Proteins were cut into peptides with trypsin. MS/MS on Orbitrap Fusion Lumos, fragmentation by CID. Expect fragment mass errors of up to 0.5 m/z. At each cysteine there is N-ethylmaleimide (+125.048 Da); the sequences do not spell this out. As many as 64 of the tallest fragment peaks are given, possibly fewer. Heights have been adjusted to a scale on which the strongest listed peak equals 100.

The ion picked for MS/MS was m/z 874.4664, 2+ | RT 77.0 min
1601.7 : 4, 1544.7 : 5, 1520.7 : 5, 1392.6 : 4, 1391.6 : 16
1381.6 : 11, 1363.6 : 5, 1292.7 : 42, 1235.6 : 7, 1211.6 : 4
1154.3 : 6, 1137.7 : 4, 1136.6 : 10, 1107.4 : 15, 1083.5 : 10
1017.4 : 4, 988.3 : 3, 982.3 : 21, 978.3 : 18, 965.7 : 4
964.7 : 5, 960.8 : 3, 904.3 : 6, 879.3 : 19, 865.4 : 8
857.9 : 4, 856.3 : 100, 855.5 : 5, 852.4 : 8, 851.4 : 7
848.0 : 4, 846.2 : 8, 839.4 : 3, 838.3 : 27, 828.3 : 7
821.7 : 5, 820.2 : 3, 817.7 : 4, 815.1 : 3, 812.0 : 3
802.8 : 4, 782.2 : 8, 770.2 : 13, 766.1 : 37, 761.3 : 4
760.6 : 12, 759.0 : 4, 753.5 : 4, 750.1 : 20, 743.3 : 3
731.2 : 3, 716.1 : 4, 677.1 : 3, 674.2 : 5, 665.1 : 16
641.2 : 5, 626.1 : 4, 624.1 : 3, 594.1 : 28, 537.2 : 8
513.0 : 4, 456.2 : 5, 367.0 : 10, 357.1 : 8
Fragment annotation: y3 +YGK 367.0, y5 +GI 537.2, y6 +G 594.1, y7 +A 665.1, y8 +T 766.1, y9 +I 879.3, y10 +V 978.3, y11 +E 1107.4, y12 +Q 1235.6, y13 +G 1292.7, y14 +V 1391.6, y15 +E 1520.7, y15++ 760.6, b3 +NLE 357.1, b4 +V 456.2, b5 +G 513.0, b6 +Q 641.2, b7 +E 770.2, b9 +VI 982.3, b10 +T 1083.5, b11 +A 1154.3, b12 +G 1211.6, b14 +GI 1381.6, b15 +Y 1544.7, b16 +G 1601.7, b6-NH3 624.1, b8-H2O 851.4, b8-NH3 852.4, b11-H2O 1136.6, b14-H2O 1363.6, prec-H2O++ 865.4, b11-H2O isotope 1137.7, y14 isotope 1392.6
Ranked matches:
#1 NLEVGQEVITAGGIYGK - 0.99
Share of listed intensity explained: 58%
Bonds covered: 14 of 16
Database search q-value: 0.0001
Precursor neutral mass: 1746.918 Da
Residues whose order the peaks leave open: N1-L2, G13-I14